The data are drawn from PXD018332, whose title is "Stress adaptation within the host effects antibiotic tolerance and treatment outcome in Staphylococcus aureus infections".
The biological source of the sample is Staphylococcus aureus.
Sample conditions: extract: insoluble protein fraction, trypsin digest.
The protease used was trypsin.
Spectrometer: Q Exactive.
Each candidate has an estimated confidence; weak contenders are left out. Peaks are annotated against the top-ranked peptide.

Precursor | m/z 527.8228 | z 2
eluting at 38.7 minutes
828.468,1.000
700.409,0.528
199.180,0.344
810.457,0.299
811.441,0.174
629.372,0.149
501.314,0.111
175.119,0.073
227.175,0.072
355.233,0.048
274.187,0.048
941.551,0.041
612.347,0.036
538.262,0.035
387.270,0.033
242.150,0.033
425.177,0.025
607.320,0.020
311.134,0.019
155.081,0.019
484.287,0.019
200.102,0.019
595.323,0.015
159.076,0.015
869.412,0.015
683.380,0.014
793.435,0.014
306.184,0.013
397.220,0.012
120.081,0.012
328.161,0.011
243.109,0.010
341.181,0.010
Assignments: y1+ (175.119), a2+ (199.180), QA internal (200.102), b2+ (227.175), IQ internal (242.150), QN internal (243.109), y2+ (274.187), QAQ internal (328.161), b3+ (355.233), y3+ (387.270), y4-NH3+ (484.287), y4+ (501.314), y5-NH3+ (612.347), y5+ (629.372), y6-NH3+ (683.380), y6+ (700.409), y7-NH3+ (811.441), y7+ (828.468), y8+ (941.551)
ID: LIQAQNLVR (confidence 85%) or LIQAQNIVR (confidence 10%)
Modified residues: none
Formula: C46H83N15O13
Explained intensity: 84%
Backbone bonds with an ion: 8 of 8
Observed mass: 1053.631 Da